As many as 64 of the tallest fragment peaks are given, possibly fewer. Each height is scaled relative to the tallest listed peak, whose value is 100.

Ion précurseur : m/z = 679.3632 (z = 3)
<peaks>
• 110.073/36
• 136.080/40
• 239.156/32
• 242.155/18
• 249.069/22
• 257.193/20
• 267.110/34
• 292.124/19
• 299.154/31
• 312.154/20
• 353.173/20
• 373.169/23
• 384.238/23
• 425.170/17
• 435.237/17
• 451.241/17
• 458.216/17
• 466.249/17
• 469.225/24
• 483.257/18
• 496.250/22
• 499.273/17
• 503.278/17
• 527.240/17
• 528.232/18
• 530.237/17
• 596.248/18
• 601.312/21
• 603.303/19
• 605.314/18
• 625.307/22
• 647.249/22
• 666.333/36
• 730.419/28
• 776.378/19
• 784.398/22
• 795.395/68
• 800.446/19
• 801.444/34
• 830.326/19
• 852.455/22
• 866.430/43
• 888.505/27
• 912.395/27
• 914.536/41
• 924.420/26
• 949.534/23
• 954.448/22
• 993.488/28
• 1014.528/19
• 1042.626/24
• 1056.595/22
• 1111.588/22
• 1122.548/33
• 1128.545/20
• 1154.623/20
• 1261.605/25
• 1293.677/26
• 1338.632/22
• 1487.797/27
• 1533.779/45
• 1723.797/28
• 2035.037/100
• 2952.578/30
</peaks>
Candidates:
* GRFASFEAQGALANIAVDKA, good
Mods: none
Molecular formula: C90H142N26O28
Calculated monoisotopic mass: 2035.0487 Da
Error: +9.4 ppm
Explained intensity: 22%
Backbone bonds with an ion: 8 of 19
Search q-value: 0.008
Protein: HLA class II histocompatibility antigen, DR alpha chain (HLA-DRA, P01903)
Organism: Homo sapiens
Observed mass: 2035.068 Da
Peak identities: 795.395 = b7 | 1533.779 = b15 | 866.430 = b8 | 914.536 = y9 | 666.333 = b6 | 801.444 = y8 | 1122.548 = b11 | 730.419 = y7 | 852.455 = b17 2+ | 503.278 = y5

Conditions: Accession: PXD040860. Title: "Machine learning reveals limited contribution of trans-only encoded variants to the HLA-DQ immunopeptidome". Taxon: Homo sapiens. Experimental condition: run type: fraction series; strain: IHW09013; material: HLA-homozygous B lymphoblastoid cells; medium: RPMI with 15% fetal bovine serum and sodium pyruvate; extract: HLA-DQ-bound peptides (SPVL3 antibody affinity eluate); fraction: RP-HPLC fraction 23. Enzyme: none (no digestion step). The instrument used was TripleTOF 5600.